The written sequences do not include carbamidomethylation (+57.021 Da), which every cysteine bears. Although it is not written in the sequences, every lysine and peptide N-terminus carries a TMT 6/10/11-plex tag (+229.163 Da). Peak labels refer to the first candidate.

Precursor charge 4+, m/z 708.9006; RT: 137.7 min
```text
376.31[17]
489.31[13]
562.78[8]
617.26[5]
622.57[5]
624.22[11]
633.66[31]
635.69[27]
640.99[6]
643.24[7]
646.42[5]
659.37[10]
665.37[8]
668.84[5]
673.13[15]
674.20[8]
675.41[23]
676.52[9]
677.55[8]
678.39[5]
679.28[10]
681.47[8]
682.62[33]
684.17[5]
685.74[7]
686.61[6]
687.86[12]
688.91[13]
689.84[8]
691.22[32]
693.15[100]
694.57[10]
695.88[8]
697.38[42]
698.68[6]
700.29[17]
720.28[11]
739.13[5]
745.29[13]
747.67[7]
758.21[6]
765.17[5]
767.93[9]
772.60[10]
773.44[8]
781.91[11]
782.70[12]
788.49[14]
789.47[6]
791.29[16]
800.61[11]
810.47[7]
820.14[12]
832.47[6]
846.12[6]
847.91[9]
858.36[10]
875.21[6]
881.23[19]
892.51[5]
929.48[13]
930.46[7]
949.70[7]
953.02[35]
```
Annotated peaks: y1 376.31, y2 489.31, b3 617.26, b16+++ 633.66, y14+++ 635.69, y15+++ 659.37, y3 675.41, y3 isotope 676.52, b17+++ 682.62, b5 745.29, y4 788.49, y4 isotope 789.47, y12++ 847.91, b6 858.36, b15++ 881.23, b7 929.48, b7 isotope 930.46, y14++ 953.02
Putative IDs: {"EEEGALAPLLSHGQVHFLWIK": "confident, 99%"}
Calculated monoisotopic mass: 2831.5740 Da | Mass error: -0.2 ppm | Matched intensity: 36% | Observed mass: 2831.573 Da

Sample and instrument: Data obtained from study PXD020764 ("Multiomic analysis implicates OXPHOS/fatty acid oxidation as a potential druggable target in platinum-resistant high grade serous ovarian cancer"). Source organism: Homo sapiens. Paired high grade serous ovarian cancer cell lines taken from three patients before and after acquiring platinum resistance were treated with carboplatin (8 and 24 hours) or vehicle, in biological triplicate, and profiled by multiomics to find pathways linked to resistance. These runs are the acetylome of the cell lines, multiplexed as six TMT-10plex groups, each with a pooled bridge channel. The proteins had been digested by trypsin. Instrument and fragmentation method: Orbitrap Fusion, CID. The fragment scans are low resolution (about ±0.5 m/z).